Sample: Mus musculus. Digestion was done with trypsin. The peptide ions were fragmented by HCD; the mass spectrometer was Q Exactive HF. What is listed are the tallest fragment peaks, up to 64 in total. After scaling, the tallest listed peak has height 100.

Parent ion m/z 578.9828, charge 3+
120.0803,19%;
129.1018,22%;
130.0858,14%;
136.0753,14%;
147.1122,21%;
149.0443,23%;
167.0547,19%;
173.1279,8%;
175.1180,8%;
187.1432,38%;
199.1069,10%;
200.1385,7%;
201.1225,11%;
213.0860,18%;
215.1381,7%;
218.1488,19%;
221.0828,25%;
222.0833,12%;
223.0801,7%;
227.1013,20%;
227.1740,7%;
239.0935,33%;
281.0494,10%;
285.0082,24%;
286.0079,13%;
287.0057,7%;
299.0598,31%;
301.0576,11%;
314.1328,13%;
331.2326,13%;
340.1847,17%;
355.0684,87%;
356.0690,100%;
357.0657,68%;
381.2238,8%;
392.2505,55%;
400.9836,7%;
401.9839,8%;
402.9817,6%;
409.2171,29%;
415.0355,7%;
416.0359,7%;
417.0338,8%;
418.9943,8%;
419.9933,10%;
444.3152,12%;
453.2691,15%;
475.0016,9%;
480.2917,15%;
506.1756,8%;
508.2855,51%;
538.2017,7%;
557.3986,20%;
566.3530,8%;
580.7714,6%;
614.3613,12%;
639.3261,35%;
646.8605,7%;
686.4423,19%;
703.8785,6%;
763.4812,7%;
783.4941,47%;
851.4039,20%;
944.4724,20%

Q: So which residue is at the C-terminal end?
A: K (lysine).

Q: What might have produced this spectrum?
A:
1. ASIHVMPDTPEILLAK [0.99]

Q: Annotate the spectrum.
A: 129.1018: y1-H2O | 130.0858: y1-NH3 | 147.1122: y1 | 200.1385: y2-H2O | 201.1225: y2-NH3 | 218.1488: y2 | 314.1328: int(PDT) | 331.2326: y3 | 340.1847: int(PEI) | 381.2238: a4 | 392.2505: y7 2+ | 409.2171: b4 | 444.3152: y4 | 453.2691: int(PEIL) | 480.2917: a5 | 508.2855: b5 | 557.3986: y5 | 566.3530: int(PEILL) | 580.7714: b11-H2O 2+ | 639.3261: b6 | 686.4423: y6 | 783.4941: y7 | 851.4039: b8

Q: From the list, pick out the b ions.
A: b4, b5, b6 and b8.